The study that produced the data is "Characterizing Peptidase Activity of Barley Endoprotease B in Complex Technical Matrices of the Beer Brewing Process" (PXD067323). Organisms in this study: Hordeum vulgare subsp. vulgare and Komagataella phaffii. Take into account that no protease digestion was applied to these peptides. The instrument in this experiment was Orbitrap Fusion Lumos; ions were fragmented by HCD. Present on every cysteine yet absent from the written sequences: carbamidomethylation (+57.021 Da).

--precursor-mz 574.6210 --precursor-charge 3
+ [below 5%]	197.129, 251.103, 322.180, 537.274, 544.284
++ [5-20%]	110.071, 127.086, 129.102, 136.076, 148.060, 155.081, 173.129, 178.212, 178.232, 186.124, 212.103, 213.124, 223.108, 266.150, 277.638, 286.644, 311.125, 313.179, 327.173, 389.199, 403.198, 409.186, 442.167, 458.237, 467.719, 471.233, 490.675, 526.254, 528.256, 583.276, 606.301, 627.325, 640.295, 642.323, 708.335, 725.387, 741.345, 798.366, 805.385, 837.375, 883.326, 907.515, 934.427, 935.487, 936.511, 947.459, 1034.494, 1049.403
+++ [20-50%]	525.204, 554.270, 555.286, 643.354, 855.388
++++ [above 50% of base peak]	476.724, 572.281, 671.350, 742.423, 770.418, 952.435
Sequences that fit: {"REGQTVVPGGTGGKSYE": "99%"}
Formula: C72H116N22O27
Share of listed intensity explained: 72%
Bonds covered: 12 of 16
Stretches of unproven order: R1-Q4, K14-S15
Matched peaks:
- internal PG-CO, 127.086
- Imm-Y, 136.076
- y1, 148.060
- internal PG, 155.081
- internal GK, 186.124
- internal VP, 197.129
- internal PGG, 212.103
- internal SY-CO, 223.108
- internal SY, 251.103
- b5-H2O^2, 277.638
- b5^2, 286.644
- y2, 311.125
- b6-H2O^2, 327.173
- y10-H2O^2, 467.719
- b4, 471.233
- y10^2, 476.724
- y4, 526.254
- a5, 544.284
- b5-H2O, 554.270
- b5, 572.281
- y5, 583.276
- y6, 640.295
- a6, 643.354
- b6, 671.350
- y7, 741.345
- a7, 742.423
- b7, 770.418
- y8, 798.366
- y9-H2O, 837.375
- y9, 855.388
- y10-H2O, 934.427
- y10, 952.435